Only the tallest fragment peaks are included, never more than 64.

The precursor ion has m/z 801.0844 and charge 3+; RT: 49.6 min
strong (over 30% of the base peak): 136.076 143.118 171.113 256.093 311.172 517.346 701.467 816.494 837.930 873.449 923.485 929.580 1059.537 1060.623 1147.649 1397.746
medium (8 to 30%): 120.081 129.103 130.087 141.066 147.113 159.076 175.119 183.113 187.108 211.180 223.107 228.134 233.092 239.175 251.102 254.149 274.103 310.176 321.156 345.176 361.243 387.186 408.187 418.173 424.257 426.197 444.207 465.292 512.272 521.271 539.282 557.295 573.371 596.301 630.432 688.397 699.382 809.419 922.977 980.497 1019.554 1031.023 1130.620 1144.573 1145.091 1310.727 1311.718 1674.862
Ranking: {"IGLGTDVAGGYSYSM(+15.99)LDAIRRAV": "90%"}
Chemical formula: C104H169N29O34S
Error: +8.6 ppm
Intensity explained: 46%
Backbone bonds with an ion: 13 of 22
Source protein: Guanine deaminase (GDA, Q9Y2T3)
Position in protein: 325-347
Protein's organism: Homo sapiens
Precursor neutral mass: 2400.231 Da
Identified fragments:
ion	m/z
imm. Y	136.076
a2	143.118
b2	171.113
b5-H2O	424.257
b6-H2O	539.282
b6	557.295
y12++	699.382
y14++	809.419
y15++	837.930
y16++	873.449
y17++	922.977
y17++ isotope	923.485
y18++	980.497
y19++	1031.023
y20++	1059.537
y9	1060.623
y10-NH3	1130.620
y22++	1144.573
y10	1147.649
y11	1310.727
y12	1397.746
y15	1674.862

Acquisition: Sample source (organism): Homo sapiens. Fragmentation = HCD.